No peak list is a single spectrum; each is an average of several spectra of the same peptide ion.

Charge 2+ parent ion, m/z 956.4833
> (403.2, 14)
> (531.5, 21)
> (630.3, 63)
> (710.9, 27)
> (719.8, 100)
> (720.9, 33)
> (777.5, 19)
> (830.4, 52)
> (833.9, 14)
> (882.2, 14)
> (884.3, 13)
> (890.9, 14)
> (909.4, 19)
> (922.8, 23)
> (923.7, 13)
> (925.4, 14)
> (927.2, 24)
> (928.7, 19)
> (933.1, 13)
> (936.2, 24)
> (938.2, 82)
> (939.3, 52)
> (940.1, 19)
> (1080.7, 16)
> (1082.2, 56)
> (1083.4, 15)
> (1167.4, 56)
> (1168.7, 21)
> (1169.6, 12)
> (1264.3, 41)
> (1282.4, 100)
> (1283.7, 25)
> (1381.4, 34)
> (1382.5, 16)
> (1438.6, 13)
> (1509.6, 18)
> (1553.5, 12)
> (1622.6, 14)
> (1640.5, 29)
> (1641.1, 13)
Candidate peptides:
  GSTLDGVDSLHSIVQMPR - 0.99
PTMs: none | Theoretical neutral mass: 1910.9520 Da | Explained intensity: 57% | Bonds covered: 9 of 17 | Protein's organism: Schizosaccharomyces pombe | Order not shown by the fragments: G1-S2, V7-D8, S9-H11, S12-Q15, P17-R18
Annotated peaks:
> (403.2, 14) "y3"
> (531.5, 21) "n/a"
> (630.3, 63) "y5 or b7"
> (710.9, 27) "y13-H2O++"
> (719.8, 100) "y13++"
> (720.9, 33) "n/a"
> (777.5, 19) "y14++"
> (830.4, 52) "y7"
> (833.9, 14) "y15++"
> (882.2, 14) "n/a"
> (884.3, 13) "y16++"
> (890.9, 14) "n/a"
> (909.4, 19) "n/a"
> (922.8, 23) "n/a"
> (923.7, 13) "n/a"
> (925.4, 14) "n/a"
> (927.2, 24) "b10-H2O"
> (928.7, 19) "n/a"
> (933.1, 13) "n/a"
> (936.2, 24) "n/a"
> (938.2, 82) "n/a"
> (939.3, 52) "n/a"
> (940.1, 19) "n/a"
> (1080.7, 16) "n/a"
> (1082.2, 56) "b11"
> (1083.4, 15) "n/a"
> (1167.4, 56) "y10"
> (1168.7, 21) "n/a"
> (1169.6, 12) "n/a"
> (1264.3, 41) "n/a"
> (1282.4, 100) "y11 or b13"
> (1283.7, 25) "n/a"
> (1381.4, 34) "y12"
> (1382.5, 16) "y12 13C"
> (1438.6, 13) "y13"
> (1509.6, 18) "b15"
> (1553.5, 12) "y14"
> (1622.6, 14) "b16-H2O"
> (1640.5, 29) "b16"
> (1641.1, 13) "n/a"

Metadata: The sample derives from Schizosaccharomyces pombe. Fragmentation type: CID. Expect fragment mass errors of up to 0.5 m/z.